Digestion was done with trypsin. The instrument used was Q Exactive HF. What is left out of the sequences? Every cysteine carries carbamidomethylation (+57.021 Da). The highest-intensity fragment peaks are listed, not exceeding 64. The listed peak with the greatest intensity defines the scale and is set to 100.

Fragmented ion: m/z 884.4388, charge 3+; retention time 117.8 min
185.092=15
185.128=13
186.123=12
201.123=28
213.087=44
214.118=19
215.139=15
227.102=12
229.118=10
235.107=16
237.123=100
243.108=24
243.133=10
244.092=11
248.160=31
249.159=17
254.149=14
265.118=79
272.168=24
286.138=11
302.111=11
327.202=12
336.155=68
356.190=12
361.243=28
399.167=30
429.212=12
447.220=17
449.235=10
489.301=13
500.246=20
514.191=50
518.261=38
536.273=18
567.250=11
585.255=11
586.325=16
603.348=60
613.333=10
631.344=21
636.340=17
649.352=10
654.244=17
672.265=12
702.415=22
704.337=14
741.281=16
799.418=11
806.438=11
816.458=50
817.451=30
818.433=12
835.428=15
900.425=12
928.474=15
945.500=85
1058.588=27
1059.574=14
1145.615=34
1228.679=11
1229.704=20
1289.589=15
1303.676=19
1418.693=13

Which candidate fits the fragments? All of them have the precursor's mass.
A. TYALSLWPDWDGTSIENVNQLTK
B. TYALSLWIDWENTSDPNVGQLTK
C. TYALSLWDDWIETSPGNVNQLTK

Answer: A
b and y ions matched in the spectrum: 17 for A, 9 for B and 12 for C.

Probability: 99%
Peaks accounted for: 185.092 int(PD-CO) | 185.128 int(AL) | 186.123 int(NV-CO) | 201.123 int(LS) | 213.087 int(PD) | 214.118 int(NV) | 215.139 int(LT) | 235.107 int(YA) | 237.123 a2 | 243.108 int(NQ) | 243.133 int(IE) | 244.092 int(EN) | 248.160 y2 | 265.118 b2 | 302.111 int(DW) | 336.155 b3 | 356.190 int(NQL) | 361.243 y3 | 399.167 int(WPD) | 449.235 b4 | 489.301 y4 | 514.191 int(PDWD) | 518.261 b5-H2O | 536.273 b5 | 586.325 y5-NH3 | 603.348 y5 | 631.344 b6-H2O | 649.352 b6 | 672.265 int(PDWDGT) | 702.415 y6 | 799.418 y7-NH3 | 816.458 y7 | 835.428 b7 | 900.425 y16-NH3++ | 928.474 y8-NH3 | 945.500 y8 | 1058.588 y9 | 1145.615 y10 | 1303.676 y12 | 1418.693 y13